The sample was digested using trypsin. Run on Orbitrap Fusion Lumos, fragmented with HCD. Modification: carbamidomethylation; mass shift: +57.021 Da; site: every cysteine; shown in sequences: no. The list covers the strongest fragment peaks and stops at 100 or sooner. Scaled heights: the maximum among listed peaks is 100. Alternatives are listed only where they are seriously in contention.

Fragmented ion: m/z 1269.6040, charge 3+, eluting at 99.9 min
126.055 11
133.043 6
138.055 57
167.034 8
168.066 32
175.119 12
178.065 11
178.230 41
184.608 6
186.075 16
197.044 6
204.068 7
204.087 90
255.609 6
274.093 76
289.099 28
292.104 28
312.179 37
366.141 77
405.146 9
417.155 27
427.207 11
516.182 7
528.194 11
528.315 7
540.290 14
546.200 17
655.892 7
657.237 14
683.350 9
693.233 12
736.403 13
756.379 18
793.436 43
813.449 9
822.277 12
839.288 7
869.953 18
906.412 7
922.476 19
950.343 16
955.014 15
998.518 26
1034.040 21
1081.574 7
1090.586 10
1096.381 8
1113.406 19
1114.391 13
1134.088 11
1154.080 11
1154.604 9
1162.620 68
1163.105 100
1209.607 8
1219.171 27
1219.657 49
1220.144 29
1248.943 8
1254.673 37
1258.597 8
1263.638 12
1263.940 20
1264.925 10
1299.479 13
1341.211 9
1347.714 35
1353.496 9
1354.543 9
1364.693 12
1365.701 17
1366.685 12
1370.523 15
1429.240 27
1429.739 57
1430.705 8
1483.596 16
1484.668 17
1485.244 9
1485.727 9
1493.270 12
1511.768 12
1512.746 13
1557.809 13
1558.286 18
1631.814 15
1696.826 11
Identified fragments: 175.119 (y1), 312.179 (y2), 427.207 (y3), 540.290 (y4), 736.403 (y6), 793.436 (y7), 922.476 (y8), 1263.638 (y11), 1364.693 (y12), 1511.768 (y13), 756.379 (y13++), 869.953 (y15++), 955.014 (y17++), 998.518 (y18++), 1034.040 (y19++), 1090.586 (y20++), 1134.088 (y21++), 1162.620 (y22++), 1254.673 (y24++), 1347.714 (y25++), 1429.240 (y26++), 1493.270 (y27++), 1557.809 (y28++), 289.099 (b2), 417.155 (b3), 546.200 (b4), 693.233 (b5), 822.277 (b6), 950.343 (b7), 1113.406 (b8), 1299.479 (b9), 1370.523 (b10), 1483.596 (b11), 1081.574 (y20-H2O++), 1154.080 (y22-NH3++), 528.194 (b4-H2O), 1096.381 (b8-NH3), 1353.496 (b10-NH3), 133.043 (a1), 1263.940 (precursor-NH3+++), 405.146 (int QEM(+15.99)), 1365.701 (y12 13C), 1429.739 (y26++ 13C)
Sequence: CQQEM(+15.99)EQYWAIGSLASGINLFTNNLEGPVLDHR, probability 0.99
Modified residues: oxidation on M5 | Chemical formula: C165H252N46O54S2 | Bond coverage: 26 of 32 | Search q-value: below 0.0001